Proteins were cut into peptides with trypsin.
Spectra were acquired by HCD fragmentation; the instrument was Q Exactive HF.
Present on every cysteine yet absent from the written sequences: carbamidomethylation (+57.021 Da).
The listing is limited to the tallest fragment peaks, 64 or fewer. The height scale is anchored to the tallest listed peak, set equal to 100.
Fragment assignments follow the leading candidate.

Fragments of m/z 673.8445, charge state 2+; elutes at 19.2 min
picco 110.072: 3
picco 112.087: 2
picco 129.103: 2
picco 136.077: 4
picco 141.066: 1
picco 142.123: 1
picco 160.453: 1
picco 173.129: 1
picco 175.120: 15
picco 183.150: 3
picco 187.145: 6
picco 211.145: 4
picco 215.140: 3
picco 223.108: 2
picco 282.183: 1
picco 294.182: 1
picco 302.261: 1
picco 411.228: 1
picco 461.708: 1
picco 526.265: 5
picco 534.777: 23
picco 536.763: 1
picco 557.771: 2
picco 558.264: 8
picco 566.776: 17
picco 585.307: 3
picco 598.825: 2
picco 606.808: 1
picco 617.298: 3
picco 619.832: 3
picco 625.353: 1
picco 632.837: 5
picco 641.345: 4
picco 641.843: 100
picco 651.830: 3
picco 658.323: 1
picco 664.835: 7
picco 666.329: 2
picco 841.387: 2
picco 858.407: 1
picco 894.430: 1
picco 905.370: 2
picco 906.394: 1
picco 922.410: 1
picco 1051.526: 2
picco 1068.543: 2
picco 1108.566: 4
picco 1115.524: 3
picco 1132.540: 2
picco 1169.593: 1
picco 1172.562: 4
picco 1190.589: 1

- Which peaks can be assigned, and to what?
  y1 +R at 175.120, y7 at 922.410, y7++ at 461.708, y9 +PL at 1132.540, y9++ at 566.776, y10++ +T at 617.298, b2 +LT at 215.140, b6 at 625.353, b10 at 1172.562, y7-CH4SO at 858.407, y7-NH3 at 905.370, y9-CH4SO at 1068.543, y9-NH3 at 1115.524, y9-CH4SO++ at 534.777, y9-H2O++ at 557.771, y9-NH3++ at 558.264, y10-CH4SO at 1169.593, b3-H2O at 294.182, b10-CH4SO at 1108.566, a2 at 187.145, prec-CH4SO++ at 641.843, prec-H2O++ at 664.835, internal-PLA at 282.183, internal-PLAE at 411.228, immonium R-NH3 at 112.087

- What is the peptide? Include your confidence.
  1. LTPLAEEM[Oxidation]RDR	almost certain, 99%

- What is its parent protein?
  Apolipoprotein A-I (APOA1, A0A9L0RR06), residues 149 to 159.

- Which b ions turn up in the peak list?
  b2, b6 and b10.